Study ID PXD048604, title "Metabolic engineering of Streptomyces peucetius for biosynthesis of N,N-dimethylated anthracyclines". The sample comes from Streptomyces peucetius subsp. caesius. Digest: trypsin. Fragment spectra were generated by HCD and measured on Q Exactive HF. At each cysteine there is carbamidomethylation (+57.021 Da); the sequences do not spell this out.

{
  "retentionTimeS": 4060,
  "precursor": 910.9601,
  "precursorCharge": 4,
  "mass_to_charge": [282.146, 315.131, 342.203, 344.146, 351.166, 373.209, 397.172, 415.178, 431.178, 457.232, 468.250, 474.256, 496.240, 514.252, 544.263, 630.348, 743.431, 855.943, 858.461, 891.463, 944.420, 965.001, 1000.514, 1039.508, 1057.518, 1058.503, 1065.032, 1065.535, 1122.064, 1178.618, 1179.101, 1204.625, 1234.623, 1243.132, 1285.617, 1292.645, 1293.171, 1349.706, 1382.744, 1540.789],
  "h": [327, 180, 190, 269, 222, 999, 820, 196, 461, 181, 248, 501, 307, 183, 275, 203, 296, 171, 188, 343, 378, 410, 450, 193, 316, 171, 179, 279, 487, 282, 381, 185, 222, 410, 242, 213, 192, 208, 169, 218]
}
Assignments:
| m/z | ion |
|---|---|
| 373.209 | y3 |
| 474.256 | y4 |
| 630.348 | y6 |
| 743.431 | y7 |
| 858.461 | y8 |
| 1204.625 | y11 |
| 1540.789 | y14 |
| 855.943 | y16++ |
| 891.463 | y17++ |
| 965.001 | y18++ |
| 1000.514 | y19++ |
| 1065.032 | y20++ |
| 1122.064 | y21++ |
| 1178.618 | y22++ |
| 1243.132 | y23++ |
| 1292.645 | y24++ |
| 415.178 | b4 |
| 514.252 | b5 |
| 944.420 | b9 |
| 1057.518 | b10 |
| 1285.617 | b12 |
| 457.232 | y4-NH3 |
| 1234.623 | y23-NH3++ |
| 282.146 | b3-H2O |
| 397.172 | b4-H2O |
| 496.240 | b5-H2O |
| 1039.508 | b10-H2O |
| 315.131 | internal-NEA |
| 342.203 | internal-LDL |
| 344.146 | internal-DLD |
| 431.178 | internal-SDLD |
| 1065.535 | y20++ iso1 |
First choice: EGLDVSDLDLVEINEAFAAVAHQSMKDLGVTPEK
Match probability: 99%
Other possibilities: nothing close
Mods: none
Chemical formula: C158H254N40O56S
Monoisotopic mass: 3639.7978 Da
Matched intensity: 85%
Bonds covered: 19 of 33
Order taken from the database: E1-D4, S6-D9, A19-V20, A21-Q23, S24-K26, G29-V30, P32-K34